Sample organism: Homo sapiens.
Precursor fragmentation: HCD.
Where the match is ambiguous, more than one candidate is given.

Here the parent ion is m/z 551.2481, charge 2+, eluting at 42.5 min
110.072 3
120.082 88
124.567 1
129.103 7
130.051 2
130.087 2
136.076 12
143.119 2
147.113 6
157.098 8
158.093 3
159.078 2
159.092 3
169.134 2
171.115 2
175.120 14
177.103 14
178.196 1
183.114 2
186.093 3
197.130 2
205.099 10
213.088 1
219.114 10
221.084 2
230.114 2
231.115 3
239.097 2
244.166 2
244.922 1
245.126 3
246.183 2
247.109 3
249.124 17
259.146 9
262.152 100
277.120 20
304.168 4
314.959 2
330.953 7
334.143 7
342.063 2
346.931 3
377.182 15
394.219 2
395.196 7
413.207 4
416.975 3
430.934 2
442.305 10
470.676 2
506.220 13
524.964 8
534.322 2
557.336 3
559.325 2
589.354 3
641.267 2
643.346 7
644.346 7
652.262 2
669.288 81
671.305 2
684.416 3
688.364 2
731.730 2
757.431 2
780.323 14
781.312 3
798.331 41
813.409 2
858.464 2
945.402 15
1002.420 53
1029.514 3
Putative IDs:
* VGFEYEDSR (secure)
Elemental formula: C48H68N12O18; Theoretical neutral mass: 1100.4775 Da; Precursor mass error: +3.8 ppm; Explained intensity: 76%; Bond coverage: 8 of 8; Protein match: Nonsense-mediated mRNA decay factor SMG8 (SMG8, Q8ND04); Residues: 847-855
Peak identities: 175.120 y1; 262.152 y2; 377.182 y3; 506.220 y4; 669.288 y5; 798.331 y6; 945.402 y7; 1002.420 y8; 157.098 b2; 304.168 b3; 158.093 y1-NH3; 245.126 y2-NH3; 652.262 y5-NH3; 780.323 y6-H2O; 781.312 y6-NH3; 129.103 a2; 177.103 int(GF-CO); 205.099 int(GF); 249.124 int(FE-CO); 277.120 int(FE); 334.143 int(GFE); 120.082 imm F; 136.076 imm Y